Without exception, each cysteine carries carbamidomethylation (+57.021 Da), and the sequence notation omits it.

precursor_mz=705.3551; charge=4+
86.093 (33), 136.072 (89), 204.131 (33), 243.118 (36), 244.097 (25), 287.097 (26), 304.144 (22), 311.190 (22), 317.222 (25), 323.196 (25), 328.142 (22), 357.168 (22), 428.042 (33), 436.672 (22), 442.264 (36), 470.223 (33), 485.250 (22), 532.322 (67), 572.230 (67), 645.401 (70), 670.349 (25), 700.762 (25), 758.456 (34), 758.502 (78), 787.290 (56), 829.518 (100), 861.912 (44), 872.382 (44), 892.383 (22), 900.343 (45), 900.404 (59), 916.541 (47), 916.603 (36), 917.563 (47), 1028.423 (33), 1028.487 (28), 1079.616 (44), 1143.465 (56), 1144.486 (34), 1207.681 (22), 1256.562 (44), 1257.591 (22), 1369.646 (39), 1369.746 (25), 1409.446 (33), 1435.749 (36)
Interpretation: TVHCCELQDILQNQYSALITNIGK
Certainty: 0.99
Other contenders: none found
PTMs: only the fixed ones
Formula: C120H196N34O40S2
Calculated mass: 2817.3789 Da
Error: +4.4 ppm
Organism: Escherichia coli
Precursor neutral mass: 2817.391 Da
Order not shown by the fragments: T1-E6, L7-Q8, Q12-N13, A17-L18, T20-N21, G23-K24
Peak labels: y2 at 204.131, y3 at 317.222, y6++ at 323.196, y5 at 532.322, b9++ at 572.230, y6 at 645.401, b6 at 787.290, y8 at 829.518, y9 at 916.541, b8 at 1028.423, y10 at 1079.616, b9 at 1143.465, y11 at 1207.681, b10 at 1256.562, b11 at 1369.646

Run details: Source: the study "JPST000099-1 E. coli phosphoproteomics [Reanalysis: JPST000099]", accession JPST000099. Species of origin: Escherichia coli. The sample: extract: phosphopeptide enrichment. enzyme=trypsin. Data acquired on TripleTOF 5600.